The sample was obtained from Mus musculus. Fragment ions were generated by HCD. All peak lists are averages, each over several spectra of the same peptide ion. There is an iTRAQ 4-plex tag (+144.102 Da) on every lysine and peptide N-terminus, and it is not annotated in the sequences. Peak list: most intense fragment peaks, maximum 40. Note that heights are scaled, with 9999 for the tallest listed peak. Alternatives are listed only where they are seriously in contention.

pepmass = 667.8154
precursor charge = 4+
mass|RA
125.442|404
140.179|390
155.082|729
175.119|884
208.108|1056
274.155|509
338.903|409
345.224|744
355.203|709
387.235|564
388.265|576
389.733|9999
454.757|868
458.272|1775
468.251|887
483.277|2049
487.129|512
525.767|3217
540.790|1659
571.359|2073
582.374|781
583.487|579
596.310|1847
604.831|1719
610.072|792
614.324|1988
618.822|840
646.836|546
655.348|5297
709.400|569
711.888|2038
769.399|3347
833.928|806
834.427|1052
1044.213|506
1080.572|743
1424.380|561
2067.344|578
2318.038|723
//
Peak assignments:
* 655.35 = y9 2+
* 769.40 = y11 2+
* 571.36 = b4
* 483.28 = y6 2+
* 711.89 = y10 2+
* 596.31 = y8-NH3 2+
* 458.27 = b3
* 604.83 = y8 2+
* 540.79 = y7 2+
* 834.43 = y12 2+ iso1
* 175.12 = y1
* 833.93 = y12 2+
* 345.22 = y4 2+
* 1080.57 = y7
* 387.24 = b2
* 646.84 = y9-NH3 2+
* 274.16 = b1
Peptide matches:
* ELALS[+79.9663]S[+79.9663]PEDLTQDFEELKR 99%
Modified residues: phosphorylation on S5 and phosphorylation on S6
Formula: C104[13C]6H180N26[15N]2O44P2
Source protein: Microtubule-associated protein 1A (Map1a, Q9QYR6)
Residues: 522-540
Organism: Mus musculus